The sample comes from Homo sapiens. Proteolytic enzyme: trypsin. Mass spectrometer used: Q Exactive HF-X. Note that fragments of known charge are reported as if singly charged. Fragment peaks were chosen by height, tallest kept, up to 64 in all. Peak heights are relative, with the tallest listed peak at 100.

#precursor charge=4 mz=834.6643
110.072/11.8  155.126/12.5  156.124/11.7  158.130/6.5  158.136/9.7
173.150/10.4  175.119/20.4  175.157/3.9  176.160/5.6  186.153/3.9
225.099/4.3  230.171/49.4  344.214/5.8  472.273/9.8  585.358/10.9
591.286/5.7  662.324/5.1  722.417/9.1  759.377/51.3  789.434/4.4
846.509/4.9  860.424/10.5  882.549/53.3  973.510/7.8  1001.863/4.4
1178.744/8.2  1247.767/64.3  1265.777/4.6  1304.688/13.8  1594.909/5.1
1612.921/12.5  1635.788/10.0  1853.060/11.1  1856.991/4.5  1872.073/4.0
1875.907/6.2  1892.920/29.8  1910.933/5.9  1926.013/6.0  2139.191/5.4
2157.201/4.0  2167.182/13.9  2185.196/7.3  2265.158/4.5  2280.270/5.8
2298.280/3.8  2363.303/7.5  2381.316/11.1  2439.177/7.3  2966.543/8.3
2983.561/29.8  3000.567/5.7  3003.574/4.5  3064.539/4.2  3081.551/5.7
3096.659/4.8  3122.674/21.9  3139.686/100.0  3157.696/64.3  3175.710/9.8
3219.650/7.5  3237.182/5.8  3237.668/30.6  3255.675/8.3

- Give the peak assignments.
  immonium H at 110.072 | y_1 at 175.119 | whole tag at 230.171 | b_1 at 344.214 | b_2 at 472.273 | b_3 at 585.358 | y_5 at 591.286 | y_6 at 662.324 | b_4 at 722.417 | y_7 at 759.377 | y_8 at 860.424 | y_9 at 973.510 | b_6 at 1178.744 | b_7-H3PO4 at 1247.767 | y_18-H3PO4 at 1892.920 | b_16-H3PO4 at 2265.158

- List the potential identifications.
  [TMT6plex]-NQIHVK[TMT6plex]S[Phospho]PPREGS[Phospho]QGELTPANSQSR
Reliability: 98%
Alternatives: none in contention

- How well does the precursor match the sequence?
  m/z calculated: 834.6629. Resulting error: +1.6 ppm.

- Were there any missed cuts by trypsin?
  Missed cleavage count: 2; located after K6 and R10.

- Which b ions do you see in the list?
  b1, b2, b3, b4 and b6.

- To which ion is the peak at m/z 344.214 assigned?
  The peak at m/z 344.214 belongs to b_1, i.e. the first residue (N), charge 1+.